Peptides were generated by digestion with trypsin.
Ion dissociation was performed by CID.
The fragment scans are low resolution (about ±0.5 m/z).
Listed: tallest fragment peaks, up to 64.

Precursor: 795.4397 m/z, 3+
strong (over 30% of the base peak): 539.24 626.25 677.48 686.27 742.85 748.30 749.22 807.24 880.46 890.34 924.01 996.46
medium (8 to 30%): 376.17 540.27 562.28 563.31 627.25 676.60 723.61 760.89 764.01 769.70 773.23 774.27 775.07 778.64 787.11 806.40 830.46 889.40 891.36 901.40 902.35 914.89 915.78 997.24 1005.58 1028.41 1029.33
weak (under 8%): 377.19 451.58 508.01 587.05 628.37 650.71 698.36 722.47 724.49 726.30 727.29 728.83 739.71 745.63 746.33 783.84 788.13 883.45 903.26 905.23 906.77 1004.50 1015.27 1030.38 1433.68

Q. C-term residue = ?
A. K (lysine).

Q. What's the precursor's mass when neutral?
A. It is 2383.297 Da, since (m/z − 1.00728) × 3 gives that value.

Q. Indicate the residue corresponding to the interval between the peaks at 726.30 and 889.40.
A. The residue mass of tyrosine (Y) is 163.06, which matches the gap of 163.10.

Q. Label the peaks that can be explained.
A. 376.17 y1 +K[+229.1629], 539.24 y2 +Y, 626.25 y3 +S, 773.23 y4 +F, 901.40 y5 +Q, 748.30 y11^2+, 726.30 b4, 889.40 b5 +Y, 686.27 b10^2+, 742.85 b11^2+ +I, 806.40 b12^2+ +Q, 880.46 b13^2+ +F, 883.45 y5-H2O, 698.36 a4, 914.89 b14-NH3^2+ or b14-H2O^2+, 377.19 y1 iso1, 540.27 y2 iso1, 902.35 y5 iso1

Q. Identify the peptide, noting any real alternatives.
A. [+229.1629]-HFIVYPPESAIQFSYK[+229.1629], 98%

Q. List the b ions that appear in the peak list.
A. b4, b5, b10, b11, b12 and b13.

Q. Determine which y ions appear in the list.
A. y1, y2, y3, y4, y5 and y11.

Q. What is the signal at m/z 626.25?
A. The identity of the m/z 626.25 peak is y3: the last 3 residues (SYK), charge 1+.